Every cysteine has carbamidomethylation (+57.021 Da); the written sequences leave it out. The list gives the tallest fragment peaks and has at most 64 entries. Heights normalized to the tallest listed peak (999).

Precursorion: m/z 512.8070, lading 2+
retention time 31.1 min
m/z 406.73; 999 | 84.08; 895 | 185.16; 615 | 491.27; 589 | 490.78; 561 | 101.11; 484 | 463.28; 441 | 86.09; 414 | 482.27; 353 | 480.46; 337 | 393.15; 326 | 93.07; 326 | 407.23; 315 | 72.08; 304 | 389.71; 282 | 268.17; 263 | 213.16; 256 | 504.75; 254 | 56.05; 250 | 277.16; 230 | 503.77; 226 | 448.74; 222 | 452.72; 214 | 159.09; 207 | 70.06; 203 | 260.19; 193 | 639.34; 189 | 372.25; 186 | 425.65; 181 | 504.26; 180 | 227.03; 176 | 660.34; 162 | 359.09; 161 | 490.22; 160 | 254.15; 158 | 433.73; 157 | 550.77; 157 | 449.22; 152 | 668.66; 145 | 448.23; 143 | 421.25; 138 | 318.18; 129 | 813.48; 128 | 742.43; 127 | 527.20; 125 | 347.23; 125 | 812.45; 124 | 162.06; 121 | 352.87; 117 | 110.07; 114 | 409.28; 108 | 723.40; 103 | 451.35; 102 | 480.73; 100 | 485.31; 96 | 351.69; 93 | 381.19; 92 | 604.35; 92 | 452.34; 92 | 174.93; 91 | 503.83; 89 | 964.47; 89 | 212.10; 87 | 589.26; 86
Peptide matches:
  VLAHSGLSLK [good]
Modified residues: none; Calculated monoisotopic mass: 1023.6077 Da; Precursor error: -8.0 ppm; Share of listed intensity explained: 32%; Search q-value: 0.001; Protein: phosphoribosylformylglycinamidine cyclo-ligase (L484_004901, W9R3S0); Residues: 237-246; Order not fixed by the main ion series: V1-L2, A3-H4, S5-L7, L9-K10
Fragment ions: 72.08: imm(V), 84.08: imm(K-NH3), 86.09: imm(L/I), 101.11: imm(K), 185.16: a2, 213.16: b2, 260.19: y2, 347.23: y3, 406.73: y8++, 421.25: b4, 723.40: y7-H2O, 812.45: y8

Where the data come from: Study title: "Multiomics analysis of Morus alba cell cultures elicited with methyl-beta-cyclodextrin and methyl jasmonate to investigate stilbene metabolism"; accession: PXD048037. This one is from Morus alba. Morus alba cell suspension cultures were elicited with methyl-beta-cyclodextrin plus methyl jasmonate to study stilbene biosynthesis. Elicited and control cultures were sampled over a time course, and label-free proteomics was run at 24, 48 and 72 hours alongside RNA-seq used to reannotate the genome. Sample conditions: material: suspension culture cells; extract: total protein, phenol extraction, tryptic digest. Proteins were cut into peptides with trypsin. Instrument: 6550 iFunnel Q-TOF LC/MS (fragmentation by CID).